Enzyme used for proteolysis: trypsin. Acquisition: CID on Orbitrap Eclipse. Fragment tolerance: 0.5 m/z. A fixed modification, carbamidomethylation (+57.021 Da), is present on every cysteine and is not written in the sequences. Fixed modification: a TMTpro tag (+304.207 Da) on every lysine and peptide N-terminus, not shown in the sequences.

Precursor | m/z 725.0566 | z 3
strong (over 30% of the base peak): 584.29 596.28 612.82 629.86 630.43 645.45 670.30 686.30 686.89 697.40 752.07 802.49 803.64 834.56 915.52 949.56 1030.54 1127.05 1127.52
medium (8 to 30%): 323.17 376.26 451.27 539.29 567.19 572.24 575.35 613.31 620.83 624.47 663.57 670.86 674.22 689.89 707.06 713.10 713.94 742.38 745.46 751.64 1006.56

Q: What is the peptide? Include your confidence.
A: YVGPIDGHDIGAVESALR, probability 0.99

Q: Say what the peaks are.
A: y8 802.49, b9^2 629.86, b5 834.56, y10 1030.54, y13^2 670.30, b10^2 686.30, b6 949.56, y12^2 612.82, y9 915.52, a3 596.28, y11^2 584.29, y8 iso1 803.64, b3 624.47, b7 1006.56, a2 539.29, y5 575.35, b8^2 572.24, y7 745.46, b9-18^2 620.83

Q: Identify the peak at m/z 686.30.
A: The peak at m/z 686.30 is b10^2: the first 10 residues (YVGPIDGHDI), charge 2+.

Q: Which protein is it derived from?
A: 1-deoxy-D-xylulose-5-phosphate synthase (dxs, A0A291QKB6), residues 247 to 264.